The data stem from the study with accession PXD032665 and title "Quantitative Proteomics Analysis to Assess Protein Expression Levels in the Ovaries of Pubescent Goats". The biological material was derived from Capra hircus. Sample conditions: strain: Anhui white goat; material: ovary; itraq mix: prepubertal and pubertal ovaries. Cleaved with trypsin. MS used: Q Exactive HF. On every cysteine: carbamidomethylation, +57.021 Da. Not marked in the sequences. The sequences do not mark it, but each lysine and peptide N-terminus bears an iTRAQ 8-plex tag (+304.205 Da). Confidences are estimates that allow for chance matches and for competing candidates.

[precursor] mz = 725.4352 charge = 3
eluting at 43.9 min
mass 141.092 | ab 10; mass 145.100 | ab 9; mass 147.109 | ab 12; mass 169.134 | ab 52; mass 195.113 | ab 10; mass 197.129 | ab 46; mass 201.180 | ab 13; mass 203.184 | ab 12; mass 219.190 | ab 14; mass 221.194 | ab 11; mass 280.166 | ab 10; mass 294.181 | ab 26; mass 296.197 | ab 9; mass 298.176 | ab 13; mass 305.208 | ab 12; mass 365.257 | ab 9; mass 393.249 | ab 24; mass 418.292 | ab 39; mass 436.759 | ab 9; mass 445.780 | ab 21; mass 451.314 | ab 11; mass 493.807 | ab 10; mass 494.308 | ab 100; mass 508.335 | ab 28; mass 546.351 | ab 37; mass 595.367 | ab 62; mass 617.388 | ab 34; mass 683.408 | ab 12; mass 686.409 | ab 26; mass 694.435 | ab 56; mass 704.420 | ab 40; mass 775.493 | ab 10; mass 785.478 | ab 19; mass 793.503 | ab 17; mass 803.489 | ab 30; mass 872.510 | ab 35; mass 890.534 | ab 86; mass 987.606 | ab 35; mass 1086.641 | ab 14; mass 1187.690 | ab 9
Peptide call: LQASVSPVTPPVVSGK (0.99)
Modified residues: only the fixed ones | Elemental formula: C84[13C]14H168N24[15N]2O28 | Cleavages seen: 13 of 15 | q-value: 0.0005 | Neutral mass: 2173.284 Da | Order taken from the database: S6-V8
Peak labels:
  451.314 y1
  508.335 y2
  595.367 y3
  694.435 y4
  793.503 y5
  445.780 y6++
  987.606 y7
  494.308 y7++
  686.409 y11++
  418.292 b1
  546.351 b2
  617.388 b3
  704.420 b4
  803.489 b5
  1086.641 b8
  1187.690 b9
  775.493 y5-H2O
  785.478 b5-H2O
  872.510 b6-H2O
  169.134 internal PV-CO
  195.113 internal PP
  197.129 internal PV
  280.166 internal PVT-H2O
  294.181 internal PPV
  296.197 internal PVV
  298.176 internal PVT
  393.249 internal PPVV